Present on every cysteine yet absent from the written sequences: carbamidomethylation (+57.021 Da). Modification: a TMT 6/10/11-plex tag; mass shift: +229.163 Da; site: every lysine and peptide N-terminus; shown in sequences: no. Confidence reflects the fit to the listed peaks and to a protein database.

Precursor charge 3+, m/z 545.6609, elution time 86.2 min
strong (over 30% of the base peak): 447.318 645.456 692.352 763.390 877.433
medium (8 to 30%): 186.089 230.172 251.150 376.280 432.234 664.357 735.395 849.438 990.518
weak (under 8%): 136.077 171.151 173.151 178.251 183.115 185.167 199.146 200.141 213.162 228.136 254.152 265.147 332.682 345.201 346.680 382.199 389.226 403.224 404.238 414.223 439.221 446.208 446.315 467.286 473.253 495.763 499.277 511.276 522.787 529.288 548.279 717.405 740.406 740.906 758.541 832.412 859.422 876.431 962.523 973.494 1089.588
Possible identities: {"DSPYANIVVAK": "99%"}
Mods: only the fixed ones
Monoisotopic mass: 1633.9445 Da
Matched intensity: 86%
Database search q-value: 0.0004
From protein: Lipoprotein (Dhaf_1485, B8FP12)
Residues: 234-244
Organism: Desulfitobacterium hafniense
Assignments:
immonium Y	136.077
internal VV-CO	171.151
internal IV-CO	185.167
internal AN	186.089
internal VV	199.146
internal NI-CO	200.141
internal IV	213.162
internal NI	228.136
tag ion	230.172
b1	345.201
y1	376.280
a2	404.238
b2-H2O	414.223
b2	432.234
internal PYAN	446.208
y2	447.318
b3-H2O	511.276
b3	529.288
y4	645.456
a4	664.357
b4	692.352
a5	735.395
y5	758.541
b5	763.390
a6	849.438
b6-H2O	859.422
b6	877.433
a7	962.523
b7-NH3	973.494
b7	990.518
b8	1089.588

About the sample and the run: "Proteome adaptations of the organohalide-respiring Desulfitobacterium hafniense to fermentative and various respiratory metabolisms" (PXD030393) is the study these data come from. This one is from Desulfitobacterium hafniense DCB-2. Experimental condition: strain: DCB-2; material: cells; extract: OFF-Gel peptide fraction; fraction: 06. Digestion enzyme: trypsin. Instrument: Orbitrap Fusion Lumos, HCD.